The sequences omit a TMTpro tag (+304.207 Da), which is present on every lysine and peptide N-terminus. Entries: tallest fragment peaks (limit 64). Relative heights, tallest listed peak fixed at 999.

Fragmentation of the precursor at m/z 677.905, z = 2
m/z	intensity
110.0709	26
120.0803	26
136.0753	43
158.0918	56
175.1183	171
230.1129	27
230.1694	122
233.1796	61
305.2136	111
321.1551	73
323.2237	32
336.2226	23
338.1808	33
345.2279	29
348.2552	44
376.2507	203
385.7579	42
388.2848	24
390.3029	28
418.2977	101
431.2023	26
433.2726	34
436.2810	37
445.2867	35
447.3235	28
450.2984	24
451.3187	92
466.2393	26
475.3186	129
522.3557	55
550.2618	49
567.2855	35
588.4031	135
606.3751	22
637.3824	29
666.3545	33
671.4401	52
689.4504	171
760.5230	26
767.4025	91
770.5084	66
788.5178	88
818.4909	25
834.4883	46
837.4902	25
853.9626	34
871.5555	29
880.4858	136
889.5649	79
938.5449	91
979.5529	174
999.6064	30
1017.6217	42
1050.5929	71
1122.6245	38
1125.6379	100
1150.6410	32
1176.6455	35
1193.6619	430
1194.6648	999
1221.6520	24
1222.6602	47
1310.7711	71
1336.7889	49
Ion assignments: 175.1183 y1, 338.1808 y2, 466.2393 y3, 567.2855 y4, 666.3545 y5, 767.4025 y6, 880.4858 y7, 979.5529 y8, 376.2507 b1, 475.3186 b2, 588.4031 b3, 689.4504 b4, 788.5178 b5, 889.5649 b6, 1017.6217 b7, 158.0918 y1-NH3, 321.1551 y2-NH3, 550.2618 y4-NH3, 671.4401 b4-H2O, 770.5084 b5-H2O, 871.5555 b6-H2O, 999.6064 b7-H2O, 348.2552 a1, 447.3235 a2, 760.5230 a5, 136.0753 immonium Y, 305.2136 whole tag
Candidate peptides:
* AVLTVTQYR	very strong, 99%
Monoisotopic mass: 1353.7941 Da
Matched intensity: 42%
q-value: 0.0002
Organism: Mus musculus
Observed mass: 1353.795 Da
Order not shown by the fragments: none

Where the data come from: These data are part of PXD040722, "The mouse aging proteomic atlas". Source species: Mus musculus. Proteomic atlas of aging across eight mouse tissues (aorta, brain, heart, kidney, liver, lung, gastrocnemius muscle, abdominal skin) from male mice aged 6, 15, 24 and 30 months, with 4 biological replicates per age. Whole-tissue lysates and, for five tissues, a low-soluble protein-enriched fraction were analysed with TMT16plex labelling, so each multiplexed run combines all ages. Sample conditions: strain: C57BL/6J; genotype: wild type; mixed in run: ages 6, 15, 24 and 30 months. The proteins had been digested by trypsin. These spectra were measured on Orbitrap Fusion Lumos.